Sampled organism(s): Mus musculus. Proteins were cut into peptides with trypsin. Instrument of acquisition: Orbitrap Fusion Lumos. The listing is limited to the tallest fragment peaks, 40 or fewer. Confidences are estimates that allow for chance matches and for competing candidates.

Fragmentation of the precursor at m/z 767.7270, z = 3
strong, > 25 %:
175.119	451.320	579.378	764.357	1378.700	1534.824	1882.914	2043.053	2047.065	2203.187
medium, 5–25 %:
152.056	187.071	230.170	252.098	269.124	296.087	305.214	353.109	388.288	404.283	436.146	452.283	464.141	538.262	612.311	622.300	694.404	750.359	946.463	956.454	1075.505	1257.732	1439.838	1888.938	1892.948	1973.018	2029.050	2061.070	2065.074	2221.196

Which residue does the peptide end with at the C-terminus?
Arginine, R.

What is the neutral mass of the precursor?
Neutral mass: 2300.159 Da; formula: (m/z − 1.00728) × 3.

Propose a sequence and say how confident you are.
- [TMTpro]-VEK[TMTpro]YEIS[Phospho]PEAYER, 99%

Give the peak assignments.
mz,ion
175.119,y1+
305.214,intact tag
404.283,b1+
538.262,y4+
764.357,y6+
946.463,y8-H3PO4+
1075.505,y9-H3PO4+
1257.732,b5+
1439.838,b7-H3PO4+

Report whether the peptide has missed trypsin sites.
n = 1; after K3.

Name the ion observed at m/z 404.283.
Identity of m/z 404.283: b1+ - the first residue (V), charge 1+.

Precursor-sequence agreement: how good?
Calculated m/z 767.7268 implies an error of +0.2 ppm.

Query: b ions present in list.
b1 and b5.